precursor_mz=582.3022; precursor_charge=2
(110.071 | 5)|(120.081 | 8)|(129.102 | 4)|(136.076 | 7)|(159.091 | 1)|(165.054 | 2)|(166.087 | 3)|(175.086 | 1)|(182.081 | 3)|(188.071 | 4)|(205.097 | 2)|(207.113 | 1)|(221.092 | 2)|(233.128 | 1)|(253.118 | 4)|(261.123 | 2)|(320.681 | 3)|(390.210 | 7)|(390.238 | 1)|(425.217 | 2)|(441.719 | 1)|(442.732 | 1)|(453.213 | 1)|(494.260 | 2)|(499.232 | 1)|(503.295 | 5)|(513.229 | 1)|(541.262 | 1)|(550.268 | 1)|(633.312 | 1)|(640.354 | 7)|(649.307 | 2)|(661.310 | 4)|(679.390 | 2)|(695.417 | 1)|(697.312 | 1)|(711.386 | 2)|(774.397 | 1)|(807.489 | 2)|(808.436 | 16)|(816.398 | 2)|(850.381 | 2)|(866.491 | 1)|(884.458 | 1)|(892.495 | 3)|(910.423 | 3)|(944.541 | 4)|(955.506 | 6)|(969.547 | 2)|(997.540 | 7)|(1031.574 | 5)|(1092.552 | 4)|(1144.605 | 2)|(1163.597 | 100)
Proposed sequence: (pyro)-QPFPAHIGRSA (prob. 0.99)
PTMs: cyclisation to pyroglutamate on the N-terminus
Chemical formula: C53H78N16O14
Matched intensity: 65%
Backbone bonds with an ion: 7 of 10
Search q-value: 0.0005
From protein: ARF GTPase-activating protein GIT2 (GIT2, Q14161)
Protein positions: 542-552
Precursor neutral mass: 1162.590 Da
Assignments:
- 390.21: y4
- 503.30: y5
- 640.35: y6
- 320.68: y6++
- 711.39: y7
- 808.44: y8
- 955.51: y9
- 453.21: b4
- 661.31: b6
- 774.40: b7
- 494.26: b9++
- 425.22: a4
- 633.31: a6
- 1163.60: precursor
- 110.07: imm. H
- 120.08: imm. F

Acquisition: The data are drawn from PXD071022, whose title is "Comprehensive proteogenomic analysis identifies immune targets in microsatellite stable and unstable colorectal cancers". The sample was obtained from Homo sapiens. Sample details: material: primary tumor tissue (colon); clinical group: colorectal adenocarcinoma; extract: HLA class I peptides (W6/32 immunoprecipitation). Digestion enzyme: none used. The instrument in this experiment was Orbitrap Ascend.